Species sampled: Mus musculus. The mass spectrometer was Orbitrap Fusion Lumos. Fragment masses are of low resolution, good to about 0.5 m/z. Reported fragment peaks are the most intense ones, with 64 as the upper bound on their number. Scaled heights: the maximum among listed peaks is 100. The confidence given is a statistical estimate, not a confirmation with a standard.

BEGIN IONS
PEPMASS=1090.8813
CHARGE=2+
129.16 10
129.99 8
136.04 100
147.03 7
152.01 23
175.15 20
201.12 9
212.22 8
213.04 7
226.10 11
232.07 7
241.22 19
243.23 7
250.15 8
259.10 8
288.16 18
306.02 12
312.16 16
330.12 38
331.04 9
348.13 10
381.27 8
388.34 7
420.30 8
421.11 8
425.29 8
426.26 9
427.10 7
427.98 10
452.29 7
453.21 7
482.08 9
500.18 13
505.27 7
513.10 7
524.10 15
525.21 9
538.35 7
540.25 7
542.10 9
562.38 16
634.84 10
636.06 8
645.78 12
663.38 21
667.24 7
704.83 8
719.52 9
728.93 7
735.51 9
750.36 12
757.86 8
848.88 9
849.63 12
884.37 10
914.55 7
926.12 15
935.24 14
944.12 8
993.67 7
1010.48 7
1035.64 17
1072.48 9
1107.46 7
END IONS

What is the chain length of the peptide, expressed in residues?
The peptide has 17 residues.

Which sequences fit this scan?
EEQT[Phospho]DT[Phospho]S[Phospho]DGESVTHHIR
Probability: 0.90

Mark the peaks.
y1 at 175.15 | b2-H2O at 241.22 | b2 at 259.10 | y2 at 288.16 | y3 at 425.29 | a4 at 540.25 | y4 at 562.38 | y5 at 663.38 | y14-H3PO4²⁺ at 848.88 | y7 at 849.63 | y9 at 1035.64

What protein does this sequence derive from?
Guanine nucleotide-binding protein-like 1 (Gnl1, P36916), residues 45 to 61.

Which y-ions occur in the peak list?
y1, y2, y3, y4, y5, y7 and y9.

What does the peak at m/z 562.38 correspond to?
m/z 562.38 is labelled y4, which refers to the last 4 residues (HHIR), charge 1+.

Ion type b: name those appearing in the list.
b2.